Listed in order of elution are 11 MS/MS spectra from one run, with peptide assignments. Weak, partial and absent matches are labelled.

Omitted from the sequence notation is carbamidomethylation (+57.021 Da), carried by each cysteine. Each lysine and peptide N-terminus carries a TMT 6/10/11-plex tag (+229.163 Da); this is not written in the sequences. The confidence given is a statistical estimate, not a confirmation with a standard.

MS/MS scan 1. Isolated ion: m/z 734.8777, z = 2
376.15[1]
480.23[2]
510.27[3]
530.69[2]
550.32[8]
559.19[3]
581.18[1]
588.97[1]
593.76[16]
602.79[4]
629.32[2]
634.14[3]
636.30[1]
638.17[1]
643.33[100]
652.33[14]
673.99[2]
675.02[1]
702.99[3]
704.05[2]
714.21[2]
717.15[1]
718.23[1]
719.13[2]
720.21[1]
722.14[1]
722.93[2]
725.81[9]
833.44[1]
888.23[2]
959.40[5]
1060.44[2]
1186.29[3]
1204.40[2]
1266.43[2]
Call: GTGGVDTAATGSVF
Confidence: high
Other possibilities: none
Mods: only the fixed ones
Calculated mass: 1467.7408 Da
Error: +0.0 ppm
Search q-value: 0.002
Peptide ends: one end was not made by the enzyme
Marked peaks:
510.27 → y5
581.18 → y6
634.14 → y7-H2O
652.33 → y7
725.81 → precursor-H2O^2
888.23 → b8
959.40 → b9
1060.44 → b10
1204.40 → b12

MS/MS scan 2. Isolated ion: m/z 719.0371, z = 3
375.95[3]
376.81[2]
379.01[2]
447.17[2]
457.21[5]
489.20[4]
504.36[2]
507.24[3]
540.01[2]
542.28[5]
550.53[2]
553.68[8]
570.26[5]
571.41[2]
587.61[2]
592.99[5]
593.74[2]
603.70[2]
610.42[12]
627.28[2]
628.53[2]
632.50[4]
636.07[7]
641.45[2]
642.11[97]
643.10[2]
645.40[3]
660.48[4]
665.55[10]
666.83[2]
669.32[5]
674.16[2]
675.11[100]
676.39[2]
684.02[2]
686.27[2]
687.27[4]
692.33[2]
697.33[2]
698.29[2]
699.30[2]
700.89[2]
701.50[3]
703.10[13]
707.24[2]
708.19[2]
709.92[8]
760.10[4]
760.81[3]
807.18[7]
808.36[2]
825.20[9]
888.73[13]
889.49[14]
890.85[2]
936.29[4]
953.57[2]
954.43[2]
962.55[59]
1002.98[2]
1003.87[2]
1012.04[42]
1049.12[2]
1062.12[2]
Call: LGEHNINVLEGNEQFVN
Confidence: very high
Other possibilities: none
Mods: only the fixed ones
Calculated mass: 2154.0908 Da
Error: -0.6 ppm
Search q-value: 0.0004
Peptide ends: one end was not made by the enzyme
Marked peaks:
507.24 → y4
553.68 → b8^2
610.42 → b9^2
636.07 → y5
665.55 → b10-H2O^2
675.11 → b10^2
703.10 → b11^2
807.18 → y7
808.36 → y7 iso1
825.20 → b13^2
888.73 → b14^2
936.29 → y8
962.55 → b15^2
1012.04 → b16^2

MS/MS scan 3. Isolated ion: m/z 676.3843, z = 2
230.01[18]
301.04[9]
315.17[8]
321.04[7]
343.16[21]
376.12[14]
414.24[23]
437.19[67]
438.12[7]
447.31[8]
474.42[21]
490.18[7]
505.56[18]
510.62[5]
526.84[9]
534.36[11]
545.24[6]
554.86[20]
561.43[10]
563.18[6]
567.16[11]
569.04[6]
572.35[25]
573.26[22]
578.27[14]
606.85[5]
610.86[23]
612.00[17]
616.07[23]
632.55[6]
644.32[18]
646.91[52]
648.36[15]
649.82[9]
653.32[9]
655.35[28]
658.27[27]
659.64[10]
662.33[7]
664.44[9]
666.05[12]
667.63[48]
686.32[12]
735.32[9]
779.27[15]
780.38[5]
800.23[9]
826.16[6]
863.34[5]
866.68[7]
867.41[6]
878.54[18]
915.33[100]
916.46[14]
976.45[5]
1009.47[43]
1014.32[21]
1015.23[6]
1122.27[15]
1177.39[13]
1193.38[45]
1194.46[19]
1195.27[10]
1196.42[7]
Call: LMVLNDVYR
Confidence: very high
Other possibilities: none
Mods: only the fixed ones
Calculated mass: 1350.7532 Da
Error: +0.6 ppm
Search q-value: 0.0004
Peptide ends: one end was not made by the enzyme
Marked peaks:
315.17 → a1
321.04 → y2-NH3
343.16 → b1
437.19 → y3
438.12 → y3 iso1
474.42 → b2
545.24 → a3
666.05 → y5
667.63 → precursor-H2O^2
686.32 → b4
779.27 → y6
780.38 → y6 iso1
800.23 → b5
878.54 → y7
915.33 → b6
916.46 → b6 iso1
1009.47 → y8
1014.32 → b7
1015.23 → b7 iso1
1177.39 → b8

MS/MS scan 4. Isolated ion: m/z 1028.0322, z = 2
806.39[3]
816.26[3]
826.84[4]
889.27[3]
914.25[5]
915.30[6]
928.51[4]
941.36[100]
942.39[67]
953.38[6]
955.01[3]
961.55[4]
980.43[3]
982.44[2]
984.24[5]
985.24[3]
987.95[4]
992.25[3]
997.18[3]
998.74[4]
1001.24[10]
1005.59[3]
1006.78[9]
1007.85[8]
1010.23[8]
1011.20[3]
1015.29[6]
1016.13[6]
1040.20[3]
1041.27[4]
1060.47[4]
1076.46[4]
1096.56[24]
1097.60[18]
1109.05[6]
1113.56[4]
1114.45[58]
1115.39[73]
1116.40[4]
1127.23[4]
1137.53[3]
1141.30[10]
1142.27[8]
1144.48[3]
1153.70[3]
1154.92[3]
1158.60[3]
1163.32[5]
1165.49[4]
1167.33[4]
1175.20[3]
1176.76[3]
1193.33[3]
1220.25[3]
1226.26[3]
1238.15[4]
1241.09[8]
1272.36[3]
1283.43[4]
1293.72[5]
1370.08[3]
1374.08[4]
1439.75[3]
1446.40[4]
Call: not identified

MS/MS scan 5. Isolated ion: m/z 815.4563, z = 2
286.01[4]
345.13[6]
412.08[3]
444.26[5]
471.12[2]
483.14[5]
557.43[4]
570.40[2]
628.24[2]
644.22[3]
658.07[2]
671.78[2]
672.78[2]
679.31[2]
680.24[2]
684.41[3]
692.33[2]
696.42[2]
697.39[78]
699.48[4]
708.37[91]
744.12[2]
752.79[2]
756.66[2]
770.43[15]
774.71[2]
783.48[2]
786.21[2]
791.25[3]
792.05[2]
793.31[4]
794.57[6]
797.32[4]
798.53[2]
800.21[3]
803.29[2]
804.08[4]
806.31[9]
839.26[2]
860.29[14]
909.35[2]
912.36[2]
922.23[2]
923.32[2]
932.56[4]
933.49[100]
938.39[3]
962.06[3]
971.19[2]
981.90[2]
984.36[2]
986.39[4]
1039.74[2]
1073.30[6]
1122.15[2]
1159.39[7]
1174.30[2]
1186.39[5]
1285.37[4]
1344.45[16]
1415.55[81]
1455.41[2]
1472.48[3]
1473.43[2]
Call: LINSLYPEGQAPV
Confidence: very high
Other possibilities: none
Mods: only the fixed ones
Calculated mass: 1628.8977 Da
Error: +0.2 ppm
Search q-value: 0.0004
Peptide ends: one end was not made by the enzyme
Marked peaks:
286.01 → y3
471.12 → y5
570.40 → b3
680.24 → y7-NH3
697.39 → y7
770.43 → b5
806.31 → precursor-H2O^2
860.29 → y8
933.49 → b6
1159.39 → b8
1344.45 → b10
1415.55 → b11

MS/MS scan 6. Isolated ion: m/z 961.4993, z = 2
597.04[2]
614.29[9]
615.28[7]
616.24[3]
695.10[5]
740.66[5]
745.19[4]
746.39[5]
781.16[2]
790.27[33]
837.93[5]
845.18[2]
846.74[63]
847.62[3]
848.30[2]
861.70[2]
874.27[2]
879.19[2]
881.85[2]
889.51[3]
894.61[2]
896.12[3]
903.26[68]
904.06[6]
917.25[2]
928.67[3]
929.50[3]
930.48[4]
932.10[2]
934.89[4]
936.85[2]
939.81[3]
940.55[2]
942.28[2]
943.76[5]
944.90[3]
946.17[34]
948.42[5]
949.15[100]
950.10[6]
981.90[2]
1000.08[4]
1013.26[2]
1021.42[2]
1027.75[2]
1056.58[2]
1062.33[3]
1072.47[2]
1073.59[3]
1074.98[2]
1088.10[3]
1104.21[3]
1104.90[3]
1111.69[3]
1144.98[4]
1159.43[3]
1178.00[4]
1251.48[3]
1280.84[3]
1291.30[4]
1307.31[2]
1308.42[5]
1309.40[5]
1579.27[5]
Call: NMITGTSQADCAVLIV
Confidence: low
Other possibilities: none
Marked peaks:
934.89 → b7

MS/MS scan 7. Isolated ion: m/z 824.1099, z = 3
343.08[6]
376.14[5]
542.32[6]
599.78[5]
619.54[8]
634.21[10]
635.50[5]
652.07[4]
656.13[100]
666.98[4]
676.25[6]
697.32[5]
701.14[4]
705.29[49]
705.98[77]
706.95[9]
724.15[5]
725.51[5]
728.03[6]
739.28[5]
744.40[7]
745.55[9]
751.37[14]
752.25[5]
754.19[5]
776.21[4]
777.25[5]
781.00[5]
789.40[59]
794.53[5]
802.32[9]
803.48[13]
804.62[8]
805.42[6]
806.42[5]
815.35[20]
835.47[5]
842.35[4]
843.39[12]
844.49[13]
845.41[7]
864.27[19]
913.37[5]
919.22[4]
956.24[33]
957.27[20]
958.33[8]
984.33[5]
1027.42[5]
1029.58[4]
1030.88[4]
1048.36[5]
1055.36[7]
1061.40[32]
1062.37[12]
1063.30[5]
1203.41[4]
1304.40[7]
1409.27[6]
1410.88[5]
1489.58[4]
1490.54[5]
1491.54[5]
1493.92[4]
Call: EAGFPPGVVNIVPGYGPTAGAAIS
Confidence: low
Other possibilities: none
Marked peaks:
343.08 → y4-H2O
634.21 → b4
656.13 → b11^2
705.29 → b12^2
744.40 → y9
864.27 → b15^2
984.33 → b8
1061.40 → y12
1062.37 → y12 iso1

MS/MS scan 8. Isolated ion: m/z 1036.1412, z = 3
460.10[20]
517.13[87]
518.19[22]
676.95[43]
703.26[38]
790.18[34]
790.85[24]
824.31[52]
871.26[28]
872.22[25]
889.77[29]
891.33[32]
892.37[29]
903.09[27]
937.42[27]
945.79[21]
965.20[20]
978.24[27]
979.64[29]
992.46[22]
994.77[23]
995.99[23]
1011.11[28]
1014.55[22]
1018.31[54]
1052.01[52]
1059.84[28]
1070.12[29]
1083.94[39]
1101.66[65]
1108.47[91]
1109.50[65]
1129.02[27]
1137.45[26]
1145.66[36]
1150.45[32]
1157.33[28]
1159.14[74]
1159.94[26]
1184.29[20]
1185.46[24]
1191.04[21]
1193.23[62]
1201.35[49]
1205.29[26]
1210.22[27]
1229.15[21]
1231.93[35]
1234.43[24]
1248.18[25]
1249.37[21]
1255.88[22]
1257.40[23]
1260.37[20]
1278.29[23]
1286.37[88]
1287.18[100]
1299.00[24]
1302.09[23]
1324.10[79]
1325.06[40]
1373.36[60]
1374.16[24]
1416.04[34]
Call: DTCAGDSGGPLICDGVLQGITSWGPSPC
Confidence: high
Other possibilities: none
Mods: only the fixed ones
Calculated mass: 3105.4045 Da
Error: -0.9 ppm
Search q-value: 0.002
Peptide ends: one end was not made by the enzyme
Marked peaks:
460.10 → y4
517.13 → y5
518.19 → y5 iso1
703.26 → y6
790.18 → y7
891.33 → y8
903.09 → b16^2
1014.55 → b18-H2O^2
1052.01 → b19^2
1108.47 → b20^2
1159.14 → b21^2
1260.37 → b11
1324.10 → b24^2
1373.36 → b12
1374.16 → b12 iso1
1416.04 → b26^2

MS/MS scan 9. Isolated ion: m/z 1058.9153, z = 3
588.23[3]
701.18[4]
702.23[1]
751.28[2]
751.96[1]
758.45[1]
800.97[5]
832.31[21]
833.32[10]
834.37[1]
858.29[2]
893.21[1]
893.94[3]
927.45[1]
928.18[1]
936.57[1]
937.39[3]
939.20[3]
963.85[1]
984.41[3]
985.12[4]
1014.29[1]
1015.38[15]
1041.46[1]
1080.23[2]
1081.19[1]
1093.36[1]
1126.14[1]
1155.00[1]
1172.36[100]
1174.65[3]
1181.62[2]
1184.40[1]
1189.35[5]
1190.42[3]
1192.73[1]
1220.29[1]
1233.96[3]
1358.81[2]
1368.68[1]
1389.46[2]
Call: ELASQPDVDGFLVGGASLKPEFVDII
Confidence: high
Other possibilities: none
Mods: only the fixed ones
Calculated mass: 3173.7266 Da
Error: -0.8 ppm
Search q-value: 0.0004
Peptide ends: one end was not made by the enzyme
Marked peaks:
800.97 → b13^2
832.31 → y7
833.32 → y7 iso1
893.94 → y15^2
984.41 → b18-H2O^2
1172.36 → b19^2
1189.35 → y8
1190.42 → y8 iso1
1358.81 → b22^2

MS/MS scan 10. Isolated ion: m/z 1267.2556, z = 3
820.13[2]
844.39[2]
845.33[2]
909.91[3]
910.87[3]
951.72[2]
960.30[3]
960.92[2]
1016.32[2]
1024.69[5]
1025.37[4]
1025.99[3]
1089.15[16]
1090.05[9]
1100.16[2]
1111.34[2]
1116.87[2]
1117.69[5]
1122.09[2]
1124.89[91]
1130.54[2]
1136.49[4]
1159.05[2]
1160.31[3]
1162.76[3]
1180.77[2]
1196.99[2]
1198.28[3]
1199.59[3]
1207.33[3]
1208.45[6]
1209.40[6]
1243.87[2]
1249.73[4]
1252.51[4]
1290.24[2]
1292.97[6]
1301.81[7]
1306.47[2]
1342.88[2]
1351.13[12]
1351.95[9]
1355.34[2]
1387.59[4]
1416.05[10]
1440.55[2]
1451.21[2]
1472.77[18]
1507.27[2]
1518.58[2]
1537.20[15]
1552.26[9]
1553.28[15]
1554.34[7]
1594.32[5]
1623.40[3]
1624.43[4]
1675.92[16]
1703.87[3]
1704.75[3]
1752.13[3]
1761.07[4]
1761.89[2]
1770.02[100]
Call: GSDWLGDQDAIHYMTEQAPASVVELENYGMPF
Confidence: high
Other possibilities: none
Mods: only the fixed ones
Calculated mass: 3798.7385 Da
Error: +1.7 ppm
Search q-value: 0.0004
Peptide ends: one end was not made by the enzyme
Marked peaks:
844.39 → b13^2
909.91 → b14^2
1089.15 → b17^2
1124.89 → b18^2
1207.33 → y21^2
1301.81 → b22^2
1351.13 → b23^2
1387.59 → b11
1416.05 → b24^2
1537.20 → b26^2
1703.87 → b29^2

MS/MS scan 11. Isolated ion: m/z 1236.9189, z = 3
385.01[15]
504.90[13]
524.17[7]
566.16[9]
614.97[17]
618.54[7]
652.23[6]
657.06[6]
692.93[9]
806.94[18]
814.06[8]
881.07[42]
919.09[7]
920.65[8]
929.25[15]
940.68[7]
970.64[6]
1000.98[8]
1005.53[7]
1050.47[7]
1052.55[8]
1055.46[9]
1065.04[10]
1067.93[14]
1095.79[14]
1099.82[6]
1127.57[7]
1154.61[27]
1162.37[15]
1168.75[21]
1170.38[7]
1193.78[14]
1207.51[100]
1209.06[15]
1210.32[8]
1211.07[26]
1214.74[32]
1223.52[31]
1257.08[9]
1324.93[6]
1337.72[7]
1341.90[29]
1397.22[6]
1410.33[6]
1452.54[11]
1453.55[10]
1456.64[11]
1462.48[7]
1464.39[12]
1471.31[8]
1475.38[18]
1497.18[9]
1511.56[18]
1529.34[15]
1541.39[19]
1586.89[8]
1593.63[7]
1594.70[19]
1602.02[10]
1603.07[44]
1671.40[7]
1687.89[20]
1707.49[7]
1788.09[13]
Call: SLGQNPTEAELQDMINEVDADGNGTIDFPEFL
Confidence: low
Other possibilities: none
Marked peaks:
652.23 → y5
806.94 → b13^2
929.25 → b15^2
1050.47 → b17^2
1127.57 → b9
1529.34 → b27^2
1594.70 → b13-H2O
1603.07 → b28^2

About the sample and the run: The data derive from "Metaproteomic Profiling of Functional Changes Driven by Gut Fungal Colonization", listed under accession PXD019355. The sample analysed here came from Mus musculus. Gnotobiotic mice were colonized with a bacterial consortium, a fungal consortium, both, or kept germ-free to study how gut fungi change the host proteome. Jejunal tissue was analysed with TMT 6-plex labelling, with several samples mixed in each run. Sample conditions: material: jejunal tissue. Digestion was done with trypsin. Mass spectrometer: Orbitrap Fusion Lumos. Fragmentation method: CID. Fragments were measured at unit resolution, so match them within 0.5 m/z.